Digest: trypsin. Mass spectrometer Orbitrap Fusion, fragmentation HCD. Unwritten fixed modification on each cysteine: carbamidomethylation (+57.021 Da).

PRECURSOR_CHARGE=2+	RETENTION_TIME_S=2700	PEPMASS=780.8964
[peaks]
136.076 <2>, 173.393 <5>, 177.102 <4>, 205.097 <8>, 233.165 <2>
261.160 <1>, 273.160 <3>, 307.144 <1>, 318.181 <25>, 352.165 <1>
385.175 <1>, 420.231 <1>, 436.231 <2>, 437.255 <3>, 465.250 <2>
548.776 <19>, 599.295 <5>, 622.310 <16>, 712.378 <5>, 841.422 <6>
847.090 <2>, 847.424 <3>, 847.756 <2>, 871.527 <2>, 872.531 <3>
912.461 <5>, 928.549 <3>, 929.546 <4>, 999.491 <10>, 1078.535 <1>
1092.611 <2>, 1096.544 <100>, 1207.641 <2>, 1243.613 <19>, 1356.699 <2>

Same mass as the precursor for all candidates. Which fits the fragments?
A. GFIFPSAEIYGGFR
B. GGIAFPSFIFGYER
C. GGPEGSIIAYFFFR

GFIFPSAEIYGGFR (A). The matched b and y ions number 14 for A, 0 for B and 0 for C.

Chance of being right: 0.99
Fragment matches:
- 436.231: y4
- 599.295: y5
- 712.378: y6
- 841.422: y7
- 912.461: y8
- 999.491: y9
- 1096.544: y10
- 548.776: y10 2+
- 1243.613: y11
- 622.310: y11 2+
- 1356.699: y12
- 205.097: b2
- 318.181: b3
- 465.250: b4
- 1078.535: y10-H2O
- 177.102: a2
- 437.255: a4
- 233.165: internal-FI-CO
- 261.160: internal-FI
- 385.175: internal-PSAE
- 136.076: Imm-Y